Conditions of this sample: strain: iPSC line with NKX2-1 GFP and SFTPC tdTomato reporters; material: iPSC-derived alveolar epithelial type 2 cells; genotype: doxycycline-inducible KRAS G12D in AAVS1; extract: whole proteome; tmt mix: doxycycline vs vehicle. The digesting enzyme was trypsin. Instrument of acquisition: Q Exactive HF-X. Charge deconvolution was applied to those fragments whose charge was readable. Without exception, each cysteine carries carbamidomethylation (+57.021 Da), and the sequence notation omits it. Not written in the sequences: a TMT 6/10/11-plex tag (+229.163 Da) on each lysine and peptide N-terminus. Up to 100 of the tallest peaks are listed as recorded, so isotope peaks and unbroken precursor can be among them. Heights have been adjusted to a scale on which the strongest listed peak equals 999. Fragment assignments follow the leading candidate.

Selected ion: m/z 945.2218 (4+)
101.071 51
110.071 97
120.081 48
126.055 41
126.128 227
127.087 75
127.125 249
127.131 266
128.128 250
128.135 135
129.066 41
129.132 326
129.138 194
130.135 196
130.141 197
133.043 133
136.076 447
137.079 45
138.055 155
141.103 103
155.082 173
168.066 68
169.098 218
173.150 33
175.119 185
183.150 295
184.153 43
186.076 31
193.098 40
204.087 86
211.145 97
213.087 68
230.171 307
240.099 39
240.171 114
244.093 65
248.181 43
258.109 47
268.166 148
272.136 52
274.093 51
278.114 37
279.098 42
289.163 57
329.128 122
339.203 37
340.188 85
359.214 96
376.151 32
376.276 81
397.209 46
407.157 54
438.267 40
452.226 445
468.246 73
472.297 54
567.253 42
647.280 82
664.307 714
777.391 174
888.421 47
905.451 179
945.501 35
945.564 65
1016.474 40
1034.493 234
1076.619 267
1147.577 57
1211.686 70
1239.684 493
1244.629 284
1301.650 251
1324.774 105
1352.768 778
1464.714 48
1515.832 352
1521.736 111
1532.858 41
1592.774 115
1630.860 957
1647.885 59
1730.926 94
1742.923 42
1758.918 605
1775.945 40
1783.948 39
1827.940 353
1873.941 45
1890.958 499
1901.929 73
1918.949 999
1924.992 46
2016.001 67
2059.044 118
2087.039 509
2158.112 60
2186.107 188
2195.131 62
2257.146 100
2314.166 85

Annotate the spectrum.
m/z 175.119: y1
m/z 289.163: y2
m/z 452.226: y3
m/z 567.253: y4
m/z 664.307: y5
m/z 777.391: y6
m/z 905.451: y7
m/z 1034.493: y8
m/z 1147.577: y9
m/z 1244.629: y10
m/z 1301.650: y11
m/z 1464.714: y12
m/z 1521.736: y13
m/z 1592.774: y14
m/z 359.214: b1
m/z 472.297: b2
m/z 1076.619: b5
m/z 1239.684: b6
m/z 1352.768: b7
m/z 1515.832: b8
m/z 1630.860: b9
m/z 1758.918: b10
m/z 1918.949: b11
m/z 2016.001: b12
m/z 2087.039: b13
m/z 2186.107: b14
m/z 2257.146: b15
m/z 2314.166: b16
m/z 272.136: y2-NH3
m/z 647.280: y5-NH3
m/z 888.421: y7-NH3
m/z 1016.474: y8-H2O
m/z 1901.929: b11-NH3
m/z 1211.686: a6
m/z 1324.774: a7
m/z 1730.926: a10
m/z 1890.958: a11
m/z 2059.044: a13
m/z 2158.112: a14
m/z 127.087: internal-GP-CO
m/z 129.066: internal-AG
m/z 141.103: internal-PA-CO
m/z 155.082: internal-GP
m/z 169.098: internal-PA
m/z 183.150: internal-PI-CO
m/z 211.145: internal-PI
m/z 213.087: internal-PD
m/z 240.099: internal-EQ-H2O
m/z 244.093: internal-DQ
m/z 258.109: internal-EQ
m/z 268.166: internal-PAV
m/z 278.114: internal-YN
m/z 279.098: internal-YD
m/z 329.128: internal-CPA
m/z 339.203: internal-QLP
m/z 340.188: internal-PIE
m/z 376.151: internal-PDY
m/z 397.209: internal-GPIE
m/z 407.157: internal-YDQ
m/z 468.246: internal-PIEQ
m/z 101.071: Imm-Q
m/z 133.043: Imm-C(cam)
m/z 136.076: Imm-Y
m/z 230.171: tag ion
m/z 126.128: tag reporter
m/z 127.125: tag reporter
m/z 127.131: tag reporter
m/z 128.128: tag reporter
m/z 128.135: tag reporter
m/z 129.132: tag reporter
m/z 129.138: tag reporter
m/z 130.135: tag reporter
m/z 130.141: tag reporter
m/z 137.079: Imm-Y iso1
m/z 184.153: internal-PI-CO iso1

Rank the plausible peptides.
EICSKYIYDQCPAVAGYGPIEQLPDYNR (0.99)

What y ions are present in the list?
y1, y2, y3, y4, y5, y6, y7, y8, y9, y10, y11, y12, y13 and y14.

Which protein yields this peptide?
Cytochrome b-c1 complex subunit 1, mitochondrial (UQCRC1, P31930), residues 443 to 470.

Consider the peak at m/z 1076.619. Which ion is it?
Peak at m/z 1076.619, assigned b5: the first 5 residues (EICSK), charge 1+.

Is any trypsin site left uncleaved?
The sequence shows 1: after K5.